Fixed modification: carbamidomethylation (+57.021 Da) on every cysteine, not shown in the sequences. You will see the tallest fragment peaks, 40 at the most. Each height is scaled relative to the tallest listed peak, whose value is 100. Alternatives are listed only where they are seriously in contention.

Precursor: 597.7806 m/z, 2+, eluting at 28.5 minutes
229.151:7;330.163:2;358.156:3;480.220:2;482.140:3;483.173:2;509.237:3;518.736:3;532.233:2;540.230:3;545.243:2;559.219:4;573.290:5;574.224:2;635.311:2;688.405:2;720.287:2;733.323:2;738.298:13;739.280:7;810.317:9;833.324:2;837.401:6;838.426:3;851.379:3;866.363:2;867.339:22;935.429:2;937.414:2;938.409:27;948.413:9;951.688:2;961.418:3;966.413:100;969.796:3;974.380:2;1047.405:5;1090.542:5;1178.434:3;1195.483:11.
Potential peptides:
1. DLEEDHAGVPL | 99%
Molecular formula: C51H79N13O20
Calculated mass: 1193.5564 Da
Precursor error: -8.2 ppm
Matched intensity: 64%
Bonds covered: 6 of 10
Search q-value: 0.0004
Species: Periconia digitata
Measured neutral mass: 1193.547 Da
Cleavage: one end was not made by the enzyme
Marked peaks:
229.151,y2
330.163,a3
358.156,b3
532.233,b10 2+
739.280,b6
810.317,b7
837.401,y8
867.339,b8
938.409,a9
966.413,b9

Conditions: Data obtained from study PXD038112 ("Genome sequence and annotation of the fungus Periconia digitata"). The analysed material came from Periconia digitata. Digestion: trypsin. The peptides were measured on timsTOF Pro.